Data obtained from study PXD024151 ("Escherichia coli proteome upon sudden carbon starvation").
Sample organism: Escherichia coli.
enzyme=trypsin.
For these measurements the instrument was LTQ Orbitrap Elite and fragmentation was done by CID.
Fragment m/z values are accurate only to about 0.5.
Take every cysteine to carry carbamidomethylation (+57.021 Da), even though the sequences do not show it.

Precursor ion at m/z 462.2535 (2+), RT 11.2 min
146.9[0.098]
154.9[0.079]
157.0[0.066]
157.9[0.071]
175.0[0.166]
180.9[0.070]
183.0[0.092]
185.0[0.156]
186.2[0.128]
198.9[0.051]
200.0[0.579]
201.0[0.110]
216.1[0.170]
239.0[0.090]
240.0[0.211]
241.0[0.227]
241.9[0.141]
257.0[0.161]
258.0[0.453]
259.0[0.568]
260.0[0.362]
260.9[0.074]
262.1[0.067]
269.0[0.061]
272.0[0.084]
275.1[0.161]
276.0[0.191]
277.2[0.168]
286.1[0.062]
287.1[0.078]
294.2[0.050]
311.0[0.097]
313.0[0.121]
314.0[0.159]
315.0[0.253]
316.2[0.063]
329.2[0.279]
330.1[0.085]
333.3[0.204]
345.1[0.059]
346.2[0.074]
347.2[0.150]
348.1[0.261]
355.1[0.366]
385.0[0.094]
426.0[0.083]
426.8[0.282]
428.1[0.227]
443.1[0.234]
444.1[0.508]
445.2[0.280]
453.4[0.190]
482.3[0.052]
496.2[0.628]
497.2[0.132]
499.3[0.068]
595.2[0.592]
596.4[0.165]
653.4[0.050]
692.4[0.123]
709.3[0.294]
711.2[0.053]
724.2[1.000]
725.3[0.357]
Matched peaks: y1 (175.0), y3 (333.3), y4 (496.2), y5 (595.2), y6 (724.2), y7^2 (426.8), b2 (200.0), b3 (329.2), b4 (428.1), y1-H2O (157.0), y1-NH3 (157.9), y3-H2O (315.0), b2-NH3 (183.0), b3-H2O (311.0), p-H2O^2 (453.4), y4 M+1 (497.2), y6 M+1 (725.3)
Match: AKEVYSAR - 99%
PTMs: none
Formula: C40H66N12O13
Monoisotopic mass: 922.4872 Da
Intensity explained: 41%
Bonds covered: 6 of 7
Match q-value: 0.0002
Residues whose order the peaks leave open: S6-A7